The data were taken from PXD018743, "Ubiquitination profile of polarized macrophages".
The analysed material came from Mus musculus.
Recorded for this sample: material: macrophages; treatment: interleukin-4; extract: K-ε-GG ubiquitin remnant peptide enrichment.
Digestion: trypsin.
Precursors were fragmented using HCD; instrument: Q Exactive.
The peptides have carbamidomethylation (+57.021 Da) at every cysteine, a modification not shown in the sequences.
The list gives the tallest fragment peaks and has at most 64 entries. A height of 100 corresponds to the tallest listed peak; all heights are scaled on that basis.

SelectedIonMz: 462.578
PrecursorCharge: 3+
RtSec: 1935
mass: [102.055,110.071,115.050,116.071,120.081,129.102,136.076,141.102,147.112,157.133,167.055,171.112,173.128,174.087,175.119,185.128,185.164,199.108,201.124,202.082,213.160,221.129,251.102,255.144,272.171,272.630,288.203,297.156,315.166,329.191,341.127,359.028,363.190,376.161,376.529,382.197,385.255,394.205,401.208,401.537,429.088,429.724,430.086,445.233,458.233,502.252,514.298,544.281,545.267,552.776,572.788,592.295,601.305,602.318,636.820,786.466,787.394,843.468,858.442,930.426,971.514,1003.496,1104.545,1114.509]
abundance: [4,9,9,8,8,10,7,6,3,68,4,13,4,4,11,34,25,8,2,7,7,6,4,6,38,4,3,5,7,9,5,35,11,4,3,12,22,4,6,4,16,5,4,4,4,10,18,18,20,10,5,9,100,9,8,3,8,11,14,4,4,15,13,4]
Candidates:
1. LAPTCK(+114.04)SELPR (high, 99%)
Elemental formula: C58H100N18O19S; Monoisotopic mass: 1384.7133 Da; Share of listed intensity explained: 53%; Cleavages seen: 9 of 10; From protein: Protein Niban 2 (Niban2, Q8R1F1); Residues: 508-518; Measured neutral mass: 1384.712 Da
Annotated peaks: 102.055: immonium E; 157.133: a_2; 171.112: int. PT-28; 175.119: y_1; 185.128: b_2; 199.108: int. PT; 255.144: y_2-17; 272.171: y_2; 385.255: y_3; 502.252: y_7^2+; 514.298: y_4; 552.776: y_8^2+; 592.295: y_9-18^2+; 601.305: y_9^2+; 636.820: y_10^2+; 843.468: y_6; 1003.496: y_7; 1104.545: y_8